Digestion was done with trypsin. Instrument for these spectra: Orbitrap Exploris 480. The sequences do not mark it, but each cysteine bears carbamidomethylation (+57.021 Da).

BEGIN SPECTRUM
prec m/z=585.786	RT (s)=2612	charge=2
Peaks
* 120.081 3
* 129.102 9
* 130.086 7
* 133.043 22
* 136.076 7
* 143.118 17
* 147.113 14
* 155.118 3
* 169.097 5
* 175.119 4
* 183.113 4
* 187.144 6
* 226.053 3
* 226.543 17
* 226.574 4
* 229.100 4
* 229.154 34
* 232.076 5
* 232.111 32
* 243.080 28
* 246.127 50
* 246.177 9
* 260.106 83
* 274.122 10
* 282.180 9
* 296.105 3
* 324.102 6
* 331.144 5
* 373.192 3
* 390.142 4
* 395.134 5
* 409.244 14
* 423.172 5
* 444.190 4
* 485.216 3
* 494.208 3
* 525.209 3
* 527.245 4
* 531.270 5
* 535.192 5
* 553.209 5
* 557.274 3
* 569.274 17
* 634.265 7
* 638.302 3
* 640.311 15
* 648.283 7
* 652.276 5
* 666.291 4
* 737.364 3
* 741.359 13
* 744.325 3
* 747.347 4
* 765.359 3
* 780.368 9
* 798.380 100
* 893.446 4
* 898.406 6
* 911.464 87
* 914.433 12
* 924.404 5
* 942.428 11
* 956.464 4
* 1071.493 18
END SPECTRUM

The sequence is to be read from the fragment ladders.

Precursor m/z 585.786 at 2+ works out to 1169.557 Da neutral mass.

From the C-terminus, the y series, with water plus one proton (19.018) as its origin:
y1 147.113: +128.095 = K
y3 409.244: +262.131 = tentatively V + Y, order unknown
y4 569.274: +160.030 = C(+57.02)
y5 640.311: +71.037 = A
y6 741.359: +101.048 = T
y7 798.380: +57.021 = G
y8 911.464: +113.084 = L/I
y9 1071.493: +160.029 = C(+57.02)
Whole peptide (MH+) minus the last y ion: 99.07 = V

b ladder (N-terminus first), start = proton (1.007):
b2 260.106: +259.099 = tentatively C(+57.02) + V, or M + Q, order unknown
b3 373.192: +113.086 = L/I

That gives VCLGTAC[gap 262.131]K; these steps do not settle the rest. Leu and Ile weigh the same, so both are written L.

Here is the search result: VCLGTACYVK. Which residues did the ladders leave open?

Gap 262.131 -> YV (262.132)
Peptide mass: 1169.557 Da (calculated).

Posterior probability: 0.99
Ion assignments:
ion	m/z
y1	147.113
y3	409.244
y4	569.274
y5	640.311
y6	741.359
y7	798.380
y8	911.464
y9	1071.493
b2	260.106
b3	373.192
y1-H2O	129.102
y1-NH3	130.086
y2-NH3	229.154
y7-H2O	780.368
y8-H2O	893.446
y9-H2O²⁺	527.245
a2	232.111
AC internal	232.076
CL-CO internal	246.127
CL internal	274.122
CY-CO internal	296.105
CY internal	324.102
CLG internal	331.144
GTAC internal	390.142
ACY internal	395.134
ACYV internal	494.208
immonium C(cam)	133.043
immonium Y	136.076